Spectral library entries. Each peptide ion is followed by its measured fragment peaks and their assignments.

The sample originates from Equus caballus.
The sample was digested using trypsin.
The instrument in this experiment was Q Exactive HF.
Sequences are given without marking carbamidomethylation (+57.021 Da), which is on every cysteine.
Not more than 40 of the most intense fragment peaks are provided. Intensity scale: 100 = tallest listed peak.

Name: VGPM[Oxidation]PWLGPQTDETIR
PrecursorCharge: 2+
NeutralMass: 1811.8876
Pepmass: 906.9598
ms2:
  - [130.087, 8]
  - [136.076, 32]
  - [138.055, 27]
  - [141.572, 6]
  - [147.113, 27]
  - [153.103, 10]
  - [175.120, 35, "y1"]
  - [175.785, 7]
  - [181.098, 9]
  - [183.152, 6]
  - [187.109, 7]
  - [189.290, 6]
  - [201.124, 100]
  - [206.722, 7]
  - [229.119, 62]
  - [238.119, 10]
  - [245.096, 35]
  - [246.182, 7]
  - [254.151, 10, "b3"]
  - [272.760, 6]
  - [284.140, 25]
  - [288.244, 7]
  - [303.751, 33]
  - [303.770, 13]
  - [309.193, 7]
  - [337.189, 10, "b4-CH4SO"]
  - [344.146, 99]
  - [397.224, 12, "PWL internal"]
  - [518.295, 14, "y4"]
  - [523.567, 8]
  - [571.316, 9]
  - [959.475, 15, "y8"]
  - [1016.500, 89, "y9"]
  - [1129.587, 25, "y10"]
  - [1241.533, 8]
  - [1242.551, 26]
  - [1315.670, 8, "y11"]
  - [1355.628, 12]
  - [1412.723, 87, "y12"]
  - [1788.881, 7]
Certainty: probable

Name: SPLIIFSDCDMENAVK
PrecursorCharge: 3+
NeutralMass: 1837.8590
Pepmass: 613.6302
ms2:
  - [130.066, 33]
  - [130.087, 42, "y1-NH3"]
  - [132.081, 12]
  - [133.043, 43, "C(cam) immonium"]
  - [136.076, 42]
  - [147.113, 58, "y1"]
  - [157.098, 23, "a2"]
  - [159.092, 78]
  - [169.097, 13]
  - [171.077, 14]
  - [171.150, 53]
  - [173.129, 13]
  - [175.119, 54]
  - [183.150, 42]
  - [185.057, 14]
  - [185.093, 29, "b2"]
  - [187.108, 66]
  - [197.129, 13]
  - [199.181, 24]
  - [201.124, 24]
  - [211.145, 42]
  - [215.103, 23]
  - [246.182, 12, "y2"]
  - [280.166, 25, "b3-H2O"]
  - [284.125, 13]
  - [297.121, 12]
  - [298.177, 100, "b3"]
  - [303.751, 38]
  - [324.229, 35, "PLI internal"]
  - [341.244, 50]
  - [383.266, 38, "a4"]
  - [411.261, 84, "b4"]
  - [468.247, 13]
  - [524.346, 28, "b5"]
  - [560.305, 34, "y5"]
  - [598.368, 31]
  - [669.405, 26]
  - [691.343, 15, "y6"]
  - [740.442, 29, "b7-H2O"]
  - [806.371, 25, "y7"]
Certainty: secure